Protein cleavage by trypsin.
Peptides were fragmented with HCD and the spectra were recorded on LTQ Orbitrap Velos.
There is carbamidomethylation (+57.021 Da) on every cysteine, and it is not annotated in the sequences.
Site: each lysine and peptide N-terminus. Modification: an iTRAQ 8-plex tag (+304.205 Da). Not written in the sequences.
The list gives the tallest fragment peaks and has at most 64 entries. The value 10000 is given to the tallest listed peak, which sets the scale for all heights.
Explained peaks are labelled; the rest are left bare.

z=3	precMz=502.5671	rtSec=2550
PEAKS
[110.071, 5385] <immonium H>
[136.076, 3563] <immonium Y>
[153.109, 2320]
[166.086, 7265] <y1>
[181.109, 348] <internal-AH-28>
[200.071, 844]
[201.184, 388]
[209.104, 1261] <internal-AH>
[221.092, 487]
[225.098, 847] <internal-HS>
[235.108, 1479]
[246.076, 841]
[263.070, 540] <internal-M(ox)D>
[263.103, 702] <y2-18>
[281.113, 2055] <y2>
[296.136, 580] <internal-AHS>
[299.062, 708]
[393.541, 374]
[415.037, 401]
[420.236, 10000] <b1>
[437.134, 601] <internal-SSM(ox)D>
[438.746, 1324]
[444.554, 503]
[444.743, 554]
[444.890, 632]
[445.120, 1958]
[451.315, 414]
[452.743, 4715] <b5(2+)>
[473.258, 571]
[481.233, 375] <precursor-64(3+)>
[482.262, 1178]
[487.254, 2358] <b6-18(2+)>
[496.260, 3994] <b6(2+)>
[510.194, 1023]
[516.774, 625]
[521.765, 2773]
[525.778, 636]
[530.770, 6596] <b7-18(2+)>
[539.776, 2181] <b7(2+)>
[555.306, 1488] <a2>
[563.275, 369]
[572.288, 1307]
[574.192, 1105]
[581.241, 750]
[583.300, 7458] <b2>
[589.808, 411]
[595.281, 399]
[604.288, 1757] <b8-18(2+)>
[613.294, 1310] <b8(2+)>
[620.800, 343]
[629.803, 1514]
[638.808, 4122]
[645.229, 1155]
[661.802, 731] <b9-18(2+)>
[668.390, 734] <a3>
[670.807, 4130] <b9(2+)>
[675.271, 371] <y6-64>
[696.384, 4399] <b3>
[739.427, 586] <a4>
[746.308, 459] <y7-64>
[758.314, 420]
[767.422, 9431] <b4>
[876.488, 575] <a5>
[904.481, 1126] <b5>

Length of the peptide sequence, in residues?
The peptide has 10 residues.

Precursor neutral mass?
1504.679 Da, calculated as (m/z − 1.00728) × 3.

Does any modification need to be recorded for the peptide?
Yes. Modification(s): oxidation on M8.

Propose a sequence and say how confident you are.
DYLAHSSM(ox)DF
Assignment confidence: secure

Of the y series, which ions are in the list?
y1 and y2.

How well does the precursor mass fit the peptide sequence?
Theoretical m/z 502.5676; mass error -1.1 ppm.

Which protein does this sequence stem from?
Probable ATP-dependent RNA helicase DDX41 (Ddx41, A6KAR2, Rattus norvegicus), residues 613 to 622 (not unique: other genes encoding it, 1).

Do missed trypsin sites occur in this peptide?
It has none.